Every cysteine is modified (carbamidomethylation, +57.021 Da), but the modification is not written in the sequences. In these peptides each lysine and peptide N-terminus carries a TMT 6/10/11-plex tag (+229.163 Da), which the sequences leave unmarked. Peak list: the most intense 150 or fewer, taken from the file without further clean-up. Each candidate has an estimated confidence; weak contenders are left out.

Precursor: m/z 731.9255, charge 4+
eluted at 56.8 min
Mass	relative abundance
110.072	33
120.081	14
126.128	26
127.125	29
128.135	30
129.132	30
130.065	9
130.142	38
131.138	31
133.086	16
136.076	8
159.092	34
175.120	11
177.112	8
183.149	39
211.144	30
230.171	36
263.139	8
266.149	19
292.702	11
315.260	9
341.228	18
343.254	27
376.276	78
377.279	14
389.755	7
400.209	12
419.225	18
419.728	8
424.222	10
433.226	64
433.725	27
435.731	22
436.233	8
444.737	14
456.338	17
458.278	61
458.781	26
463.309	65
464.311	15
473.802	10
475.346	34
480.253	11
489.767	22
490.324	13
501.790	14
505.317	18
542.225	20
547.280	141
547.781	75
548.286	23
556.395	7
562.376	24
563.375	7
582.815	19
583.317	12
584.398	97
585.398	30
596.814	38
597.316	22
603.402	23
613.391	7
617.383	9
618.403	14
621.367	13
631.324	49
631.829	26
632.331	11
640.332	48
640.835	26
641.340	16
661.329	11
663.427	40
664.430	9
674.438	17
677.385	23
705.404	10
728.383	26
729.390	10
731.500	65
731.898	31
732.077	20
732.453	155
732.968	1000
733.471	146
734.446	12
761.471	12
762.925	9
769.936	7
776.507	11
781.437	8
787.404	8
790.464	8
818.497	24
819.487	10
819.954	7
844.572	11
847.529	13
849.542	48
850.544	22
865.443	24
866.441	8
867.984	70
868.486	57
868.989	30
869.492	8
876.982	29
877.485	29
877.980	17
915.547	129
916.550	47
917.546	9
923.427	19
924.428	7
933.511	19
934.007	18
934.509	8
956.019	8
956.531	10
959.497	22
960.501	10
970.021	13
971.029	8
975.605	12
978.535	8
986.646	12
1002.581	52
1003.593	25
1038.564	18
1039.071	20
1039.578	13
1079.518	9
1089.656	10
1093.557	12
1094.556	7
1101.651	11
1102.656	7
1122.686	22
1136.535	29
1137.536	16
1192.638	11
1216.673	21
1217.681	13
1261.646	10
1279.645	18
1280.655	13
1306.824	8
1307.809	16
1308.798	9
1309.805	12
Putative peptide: LLQPPAPIMPLDTNWPLLTVSK with a sodium ion in place of a proton (+21.982 Da); the site is not settled (probable)
Source protein: Coatomer subunit alpha (Copa, G3V6T1)
Position in protein: 797-818
Organism: Rattus norvegicus
Neutral mass: 2923.673 Da
Explained peaks: 376.276 y1; 463.309 y2; 562.376 y3; 663.427 y4; 776.507 y5; 986.646 y7; 867.984 y13++; 933.511 y14++; 343.254 b1; 456.338 b2; 584.398 b3; 849.542 b6; 761.471 b5-NH3; 315.260 a1; 266.149 internal PPA; 159.092 imm(W); 230.171 tag ion; 126.128 reporter ion; 127.125 reporter ion; 128.135 reporter ion; 129.132 reporter ion; 130.142 reporter ion; 131.138 reporter ion; 377.279 y1 iso1; 464.311 y2 iso1; 563.375 y3 iso1; 585.398 b3 iso1; 664.430 y4 iso1; 850.544 b6 iso1; 868.486 y13++ iso1; 868.989 y13++ iso2; 869.492 y13++ iso3; 934.007 y14++ iso1; 934.509 y14++ iso2

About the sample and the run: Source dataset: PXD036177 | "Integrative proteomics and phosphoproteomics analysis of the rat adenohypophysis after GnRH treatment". The sample analysed here came from Rattus norvegicus. Sample details: material: adenohypophysis; multiplexed conditions: negative control and GnRH (gonadorelin) treated. The proteins had been digested by trypsin. Fragmentation was carried out by HCD, with Q Exactive HF as the instrument.